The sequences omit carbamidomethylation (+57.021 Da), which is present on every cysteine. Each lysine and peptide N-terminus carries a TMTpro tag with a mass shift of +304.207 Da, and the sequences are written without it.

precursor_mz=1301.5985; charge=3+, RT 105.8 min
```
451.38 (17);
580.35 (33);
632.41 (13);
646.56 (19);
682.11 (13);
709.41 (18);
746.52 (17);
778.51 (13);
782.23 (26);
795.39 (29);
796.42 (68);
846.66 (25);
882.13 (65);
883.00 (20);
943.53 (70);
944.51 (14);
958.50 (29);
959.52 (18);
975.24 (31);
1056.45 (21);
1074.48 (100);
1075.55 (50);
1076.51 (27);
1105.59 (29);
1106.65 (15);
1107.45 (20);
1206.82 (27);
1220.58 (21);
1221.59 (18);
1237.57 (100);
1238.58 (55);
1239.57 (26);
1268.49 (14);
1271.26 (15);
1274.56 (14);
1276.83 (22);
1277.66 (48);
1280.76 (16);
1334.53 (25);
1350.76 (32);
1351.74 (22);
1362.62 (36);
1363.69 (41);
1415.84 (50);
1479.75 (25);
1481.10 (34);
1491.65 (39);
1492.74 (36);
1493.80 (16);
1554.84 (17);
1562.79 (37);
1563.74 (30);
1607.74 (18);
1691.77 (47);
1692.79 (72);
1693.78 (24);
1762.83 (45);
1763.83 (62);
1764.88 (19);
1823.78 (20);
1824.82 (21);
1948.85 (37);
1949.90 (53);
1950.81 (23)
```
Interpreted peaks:
451.38 y1
580.35 y2
632.41 b3
709.41 y3
746.52 b10++
778.51 y4-H2O or b4-NH3
795.39 b4
796.42 y4
882.13 b13++
943.53 y5
944.51 y5 13C
958.50 b5
959.52 b5 13C
975.24 b14++
1056.45 y6-H2O
1074.48 y6
1075.55 y6 13C
1105.59 b6
1206.82 y17++
1220.58 b7
1221.59 b7 13C
1237.57 y7
1238.58 y7 13C
1271.26 y18++
1274.56 b8-NH3
1350.76 y8
1351.74 y8 13C
1362.62 b9
1479.75 y9
1481.10 b22++
1491.65 b10
1492.74 b10 13C
1554.84 y23++
1562.79 b11
1563.74 b11 13C
1607.74 y10
1691.77 b12
1762.83 b13
1823.78 y12
1824.82 y12 13C
1948.85 b14
1949.90 b14 13C
Ranking:
  AQQYYFDAAEAEAWMSEQELYMM[+15.9949]SEEK (95%)
Mods: oxidation on M23; Molecular formula: C160[13C]14H254N34[15N]4O57S3; Share of listed intensity explained: 70%; Bonds covered: 22 of 26; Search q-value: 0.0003; Protein's organism: Homo sapiens; Residues the ladder does not order: A1-Q3, S16-E17

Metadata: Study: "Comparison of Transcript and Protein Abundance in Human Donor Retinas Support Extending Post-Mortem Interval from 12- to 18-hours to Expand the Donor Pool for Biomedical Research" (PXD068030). Species of origin: Homo sapiens. Protease used: trypsin. Note that the data were acquired on Orbitrap Eclipse with CID fragmentation. Low-resolution MS/MS; allow 0.5 m/z on fragment masses.